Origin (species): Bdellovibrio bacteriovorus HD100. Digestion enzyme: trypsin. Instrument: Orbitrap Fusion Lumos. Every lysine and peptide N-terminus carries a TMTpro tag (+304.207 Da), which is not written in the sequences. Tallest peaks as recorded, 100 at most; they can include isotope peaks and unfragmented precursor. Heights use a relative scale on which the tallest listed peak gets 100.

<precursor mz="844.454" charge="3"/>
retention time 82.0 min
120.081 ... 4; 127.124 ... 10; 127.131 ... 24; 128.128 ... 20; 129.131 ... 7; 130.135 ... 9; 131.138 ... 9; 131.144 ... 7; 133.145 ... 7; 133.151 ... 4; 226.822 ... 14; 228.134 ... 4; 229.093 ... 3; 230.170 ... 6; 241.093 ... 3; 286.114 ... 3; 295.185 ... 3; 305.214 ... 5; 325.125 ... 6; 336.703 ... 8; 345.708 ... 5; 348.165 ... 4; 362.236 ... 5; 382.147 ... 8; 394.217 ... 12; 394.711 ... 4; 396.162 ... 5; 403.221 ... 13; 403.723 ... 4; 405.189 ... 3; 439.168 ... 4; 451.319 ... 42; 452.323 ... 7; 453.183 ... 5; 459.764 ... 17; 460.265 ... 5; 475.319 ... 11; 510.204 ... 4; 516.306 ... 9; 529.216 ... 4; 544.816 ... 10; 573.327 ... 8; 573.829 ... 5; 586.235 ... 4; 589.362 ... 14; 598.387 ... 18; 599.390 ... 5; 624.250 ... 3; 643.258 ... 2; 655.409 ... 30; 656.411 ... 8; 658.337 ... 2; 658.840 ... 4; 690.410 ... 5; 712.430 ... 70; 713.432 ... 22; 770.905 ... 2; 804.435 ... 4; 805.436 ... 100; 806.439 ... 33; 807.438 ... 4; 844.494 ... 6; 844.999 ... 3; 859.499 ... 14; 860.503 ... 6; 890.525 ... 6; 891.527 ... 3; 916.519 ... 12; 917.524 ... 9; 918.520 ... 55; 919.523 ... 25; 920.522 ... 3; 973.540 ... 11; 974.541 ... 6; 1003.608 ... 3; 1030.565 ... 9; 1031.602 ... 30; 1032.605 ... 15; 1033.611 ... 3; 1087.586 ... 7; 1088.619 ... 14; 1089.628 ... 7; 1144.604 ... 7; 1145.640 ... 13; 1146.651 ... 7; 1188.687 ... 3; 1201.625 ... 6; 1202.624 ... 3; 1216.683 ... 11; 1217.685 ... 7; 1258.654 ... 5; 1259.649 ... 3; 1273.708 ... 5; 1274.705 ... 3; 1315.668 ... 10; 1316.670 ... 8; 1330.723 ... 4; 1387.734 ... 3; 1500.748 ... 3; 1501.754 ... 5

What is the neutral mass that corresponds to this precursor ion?
Result 2530.340 Da; calc: (m/z − 1.00728) × 3.

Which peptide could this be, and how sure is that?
{"GLNTDILGGAGGGGGGGGFGGFK": "confident, 99%"}

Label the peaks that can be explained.
mz,ion
120.081,immonium F
127.124,tag reporter
127.131,tag reporter
128.128,tag reporter
129.131,tag reporter
130.135,tag reporter
131.138,tag reporter
131.144,tag reporter
133.145,tag reporter
133.151,tag reporter
228.134,internal-LN
229.093,internal-GGGG
305.214,tag ion
362.236,b1
451.319,y1
452.323,y1 M+1
475.319,b2
589.362,b3
598.387,y2
599.390,y2 M+1
655.409,y3
656.411,y3 M+1
658.337,y13++
690.410,b4
712.430,y4
713.432,y4 M+1
805.436,b5
806.439,b5 M+1
807.438,b5 M+2
859.499,y5
860.503,y5 M+1
890.525,a6
891.527,a6 M+1
916.519,y6
917.524,y6 M+1
918.520,b6
919.523,b6 M+1
920.522,b6 M+2
973.540,y7
974.541,y7 M+1
1003.608,a7
1030.565,y8
1031.602,b7
1032.605,b7 M+1
1033.611,b7 M+2
1087.586,y9
1088.619,b8
1089.628,b8 M+1
1144.604,y10
1145.640,b9
1146.651,b9 M+1
1188.687,a10
1201.625,y11
1202.624,y11 M+1
1216.683,b10
1217.685,b10 M+1
1258.654,y12
1259.649,y12 M+1
1273.708,b11
1274.705,b11 M+1
1315.668,y13
1316.670,y13 M+1
1330.723,b12
1500.748,y16
1501.754,y16 M+1

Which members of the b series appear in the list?
b1, b2, b3, b4, b5, b6, b7, b8, b9, b10, b11 and b12.

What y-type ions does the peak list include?
y1, y2, y3, y4, y5, y6, y7, y8, y9, y10, y11, y12, y13 and y16.

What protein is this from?
Uncharacterized protein (Bd0149, Q6MRD8), residues 407 to 429.

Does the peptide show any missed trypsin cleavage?
None present.